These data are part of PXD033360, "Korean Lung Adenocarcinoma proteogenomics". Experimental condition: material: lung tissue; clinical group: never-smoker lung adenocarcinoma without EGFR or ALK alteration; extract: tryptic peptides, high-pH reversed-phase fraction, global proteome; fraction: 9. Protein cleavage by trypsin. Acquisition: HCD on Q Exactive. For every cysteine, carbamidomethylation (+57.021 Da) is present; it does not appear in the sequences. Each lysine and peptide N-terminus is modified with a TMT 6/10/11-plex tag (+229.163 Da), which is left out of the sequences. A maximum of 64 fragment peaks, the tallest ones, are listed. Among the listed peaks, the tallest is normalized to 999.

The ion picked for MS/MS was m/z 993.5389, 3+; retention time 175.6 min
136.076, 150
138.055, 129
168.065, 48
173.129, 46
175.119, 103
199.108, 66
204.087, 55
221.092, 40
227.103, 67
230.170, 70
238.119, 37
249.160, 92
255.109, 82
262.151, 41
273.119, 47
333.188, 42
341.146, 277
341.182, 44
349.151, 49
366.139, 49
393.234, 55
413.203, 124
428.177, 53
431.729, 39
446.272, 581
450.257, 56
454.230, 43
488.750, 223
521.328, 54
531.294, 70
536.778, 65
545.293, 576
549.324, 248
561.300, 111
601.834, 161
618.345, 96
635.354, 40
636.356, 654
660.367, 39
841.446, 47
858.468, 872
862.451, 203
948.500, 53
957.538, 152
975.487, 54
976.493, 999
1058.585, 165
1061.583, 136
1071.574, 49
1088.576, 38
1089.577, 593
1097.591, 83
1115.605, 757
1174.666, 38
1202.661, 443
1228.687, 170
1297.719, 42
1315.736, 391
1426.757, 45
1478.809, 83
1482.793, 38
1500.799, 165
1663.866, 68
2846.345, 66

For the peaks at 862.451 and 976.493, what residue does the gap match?
Observed 114.042, residue mass 114.043, matched to asparagine (N).

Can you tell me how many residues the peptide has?
The peptide has 26 residues.

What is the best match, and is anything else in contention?
YGVSPENIILYGQSIGTVPTVDLASR, probability 0.99

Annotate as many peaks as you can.
m/z 976.493: b7
m/z 858.468: y8
m/z 1115.605: y11
m/z 636.356: b4
m/z 1089.577: b8
m/z 446.272: y4
m/z 1202.661: b9
m/z 1315.736: b10
m/z 341.146: PEN internal
m/z 549.324: b3
m/z 862.451: b6
m/z 1228.687: y12
m/z 1058.585: y10
m/z 1500.799: y15
m/z 957.538: y9
m/z 136.076: imm. Y
m/z 1061.583: a8
m/z 413.203: VSPE internal
m/z 561.300: y5
m/z 175.119: y1
m/z 618.345: b4-H2O
m/z 1097.591: y11-H2O
m/z 1478.809: b11
m/z 255.109: GQS-H2O internal
m/z 230.170: cleaved tag
m/z 227.103: PE internal
m/z 199.108: PT internal
m/z 450.257: b2
m/z 393.234: b1
m/z 521.328: a3
m/z 428.177: SPEN internal
m/z 948.500: a7
m/z 1071.574: b8-H2O
m/z 349.151: YGQ internal
m/z 841.446: y8-NH3
m/z 273.119: GQS internal
m/z 1426.757: y14-NH3
m/z 341.182: GVSP internal
m/z 454.230: PENI internal
m/z 333.188: y3
m/z 262.151: y2
m/z 221.092: YG internal
m/z 660.367: y6
m/z 1174.666: a9
m/z 1482.793: y15-H2O

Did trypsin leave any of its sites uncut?
Missed sites: 0.

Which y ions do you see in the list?
y1, y2, y3, y4, y5, y6, y8, y9, y10, y11, y12 and y15.

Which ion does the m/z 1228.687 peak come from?
The signal at m/z 1228.687 is annotated y12: the last 12 residues (IGTVPTVDLASR), charge 1+.